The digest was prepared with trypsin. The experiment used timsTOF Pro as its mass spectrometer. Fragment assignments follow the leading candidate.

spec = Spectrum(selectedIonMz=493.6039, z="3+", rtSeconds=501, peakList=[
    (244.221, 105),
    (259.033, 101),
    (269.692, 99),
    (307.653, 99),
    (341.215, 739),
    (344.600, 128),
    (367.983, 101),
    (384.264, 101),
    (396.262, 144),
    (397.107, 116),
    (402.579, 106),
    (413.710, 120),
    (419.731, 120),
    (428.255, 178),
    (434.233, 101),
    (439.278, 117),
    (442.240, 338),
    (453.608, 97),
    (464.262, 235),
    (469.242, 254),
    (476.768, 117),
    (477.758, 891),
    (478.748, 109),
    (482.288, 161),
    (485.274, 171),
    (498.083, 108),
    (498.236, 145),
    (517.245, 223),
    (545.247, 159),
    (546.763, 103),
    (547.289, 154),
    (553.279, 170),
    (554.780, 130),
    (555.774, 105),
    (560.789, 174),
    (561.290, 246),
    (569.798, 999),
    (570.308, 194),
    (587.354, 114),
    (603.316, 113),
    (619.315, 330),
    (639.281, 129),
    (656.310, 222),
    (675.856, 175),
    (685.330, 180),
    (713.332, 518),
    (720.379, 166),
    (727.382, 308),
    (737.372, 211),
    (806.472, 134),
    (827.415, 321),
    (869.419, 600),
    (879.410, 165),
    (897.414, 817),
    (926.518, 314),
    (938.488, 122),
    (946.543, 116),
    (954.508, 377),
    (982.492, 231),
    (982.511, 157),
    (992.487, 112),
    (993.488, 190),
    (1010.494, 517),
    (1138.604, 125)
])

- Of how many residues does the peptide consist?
  The peptide is 13 residues long.

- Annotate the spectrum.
    341.215 y3
  442.240 b7^2
  469.242 b8-NH3^2
  477.758 b8^2
  545.247 int. LC(+57.02)DR
  560.789 b10-H2O^2
  561.290 b10-NH3^2
  569.798 b10^2
  619.315 y11^2
  656.310 b5-NH3
  675.856 y12^2
  806.472 y8
  926.518 a8
  954.508 b8

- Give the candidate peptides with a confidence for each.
  KLC(+57.02)DRPLAPSPPK
ID confidence: 99%
Also possible: nothing close